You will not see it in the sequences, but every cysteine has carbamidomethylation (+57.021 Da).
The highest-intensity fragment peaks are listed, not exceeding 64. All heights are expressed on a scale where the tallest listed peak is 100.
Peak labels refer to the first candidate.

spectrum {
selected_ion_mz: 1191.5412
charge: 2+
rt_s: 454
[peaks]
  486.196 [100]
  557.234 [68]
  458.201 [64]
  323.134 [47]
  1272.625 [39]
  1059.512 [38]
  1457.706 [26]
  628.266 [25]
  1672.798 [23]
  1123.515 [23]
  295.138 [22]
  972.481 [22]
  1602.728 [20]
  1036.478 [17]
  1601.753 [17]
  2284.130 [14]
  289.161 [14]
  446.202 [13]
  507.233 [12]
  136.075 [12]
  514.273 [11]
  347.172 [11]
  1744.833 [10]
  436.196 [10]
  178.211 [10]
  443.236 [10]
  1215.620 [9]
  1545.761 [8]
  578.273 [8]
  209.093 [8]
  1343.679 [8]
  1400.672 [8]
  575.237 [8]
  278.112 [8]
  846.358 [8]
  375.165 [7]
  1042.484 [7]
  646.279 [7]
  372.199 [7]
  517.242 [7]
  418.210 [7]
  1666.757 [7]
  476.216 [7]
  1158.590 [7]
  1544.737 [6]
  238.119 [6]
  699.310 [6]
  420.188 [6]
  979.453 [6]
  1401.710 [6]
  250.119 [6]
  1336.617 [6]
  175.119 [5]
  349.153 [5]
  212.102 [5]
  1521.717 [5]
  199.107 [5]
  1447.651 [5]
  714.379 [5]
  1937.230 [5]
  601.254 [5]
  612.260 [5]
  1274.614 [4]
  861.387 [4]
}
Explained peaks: {"y(1) +R": 175.119, "y(3) +GG": 289.161, "y(4) +M[Oxidation]": 436.196, "y(5) +A": 507.233, "y(6) +A": 578.273, "y(11)": 979.453, "y(12) +G": 1036.478, "y(13) +S": 1123.515, "y(16) +GGV": 1336.617, "y(19) +GGA": 1521.717, "b(6)": 575.237, "b(7) +A": 646.279, "b(10) +AGS": 861.387, "y(4)-CH4SO": 372.199, "y(5)-CH4SO": 443.236, "y(6)-CH4SO": 514.273, "y(12)-CH4SO": 972.481, "y(13)-CH4SO": 1059.512, "y(16)-CH4SO": 1272.625, "y(18)-NH3": 1447.651, "y(19)-CH4SO": 1457.706, "y(20)-CH4SO": 1544.737, "y(21)-CH4SO": 1601.753, "y(22)-CH4SO": 1672.798, "b(2)-H2O": 209.093, "b(4)-H2O": 323.134, "b(5)-H2O": 486.196, "b(6)-H2O": 557.234, "b(7)-H2O": 628.266, "b(8)-H2O": 699.310, "a(2)": 199.107, "int(PGG)": 212.102, "int(GGY)": 278.112, "int(PGGY)": 375.165, "int(PGGYA)": 446.202, "int(PGGYAA)": 517.242, "imm Y": 136.075}
Candidate: EPGGYAAAGSGGAGGVSGGGSSLAAM[Oxidation]GGR
How sure: 0.90
Not ruled out: none
Mods: oxidation on M26
Elemental formula: C95H152N32O38S
Calculated monoisotopic mass: 2381.0666 Da
Error: +0.5 ppm
Explained intensity: 70%
Cleavages seen: 12 of 28
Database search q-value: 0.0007
Measured neutral mass: 2381.068 Da
Residues whose order the peaks leave open: E1-A6, A8-S10, G11-A13, G14-V16, G19-L23

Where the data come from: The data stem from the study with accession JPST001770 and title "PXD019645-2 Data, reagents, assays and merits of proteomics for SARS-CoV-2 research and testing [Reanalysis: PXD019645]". The protease here was trypsin. Tandem mass spectra were obtained on Orbitrap Fusion Lumos.